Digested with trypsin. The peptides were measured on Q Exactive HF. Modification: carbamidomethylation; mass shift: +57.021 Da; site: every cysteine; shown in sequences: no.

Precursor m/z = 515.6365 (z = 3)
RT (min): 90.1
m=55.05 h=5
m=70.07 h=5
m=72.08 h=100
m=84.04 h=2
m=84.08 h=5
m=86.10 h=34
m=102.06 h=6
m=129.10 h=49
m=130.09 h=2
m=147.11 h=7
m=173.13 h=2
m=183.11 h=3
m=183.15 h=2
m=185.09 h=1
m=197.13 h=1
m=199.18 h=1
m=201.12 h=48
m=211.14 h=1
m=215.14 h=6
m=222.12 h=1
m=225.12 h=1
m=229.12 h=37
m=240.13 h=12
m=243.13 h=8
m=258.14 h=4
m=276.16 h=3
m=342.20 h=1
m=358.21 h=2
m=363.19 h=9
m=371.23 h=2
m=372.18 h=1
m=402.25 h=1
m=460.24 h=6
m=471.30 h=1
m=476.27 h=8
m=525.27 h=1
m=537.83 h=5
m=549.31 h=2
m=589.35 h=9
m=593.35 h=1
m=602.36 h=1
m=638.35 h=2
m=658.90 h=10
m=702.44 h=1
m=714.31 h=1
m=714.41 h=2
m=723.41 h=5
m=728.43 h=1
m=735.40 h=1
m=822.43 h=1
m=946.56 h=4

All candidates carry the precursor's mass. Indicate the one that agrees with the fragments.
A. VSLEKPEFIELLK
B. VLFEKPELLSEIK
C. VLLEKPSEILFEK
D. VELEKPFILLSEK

Best fit: D
Matched b and y ions per candidate: 2 for A, 7 for B, 3 for C and 13 for D.

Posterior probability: 0.99
Fragment matches:
* 72.08 = imm. V
* 129.10 = y1-H2O
* 201.12 = a2
* 229.12 = b2
* 86.10 = imm. L/I
* 658.90 = y11++
* 589.35 = y5
* 363.19 = y3
* 476.27 = y4
* 243.13 = internal-EL
* 147.11 = y1
* 102.06 = imm. E
* 215.14 = internal-EL-CO
* 84.08 = imm. K-NH3
* 537.83 = y9++
* 723.41 = y12++
* 70.07 = imm. P
* 258.14 = y2-H2O
* 946.56 = y8
* 276.16 = y2
* 714.41 = y12-H2O++
* 371.23 = internal-LEK
* 358.21 = internal-PFI
* 130.09 = y1-NH3
* 84.04 = imm. E-H2O
* 342.20 = b3
* 602.36 = y10++
* 593.35 = y10-H2O++
* 225.12 = internal-EL-H2O
* 702.44 = y6
* 471.30 = internal-PFIL
* 372.18 = internal-ELE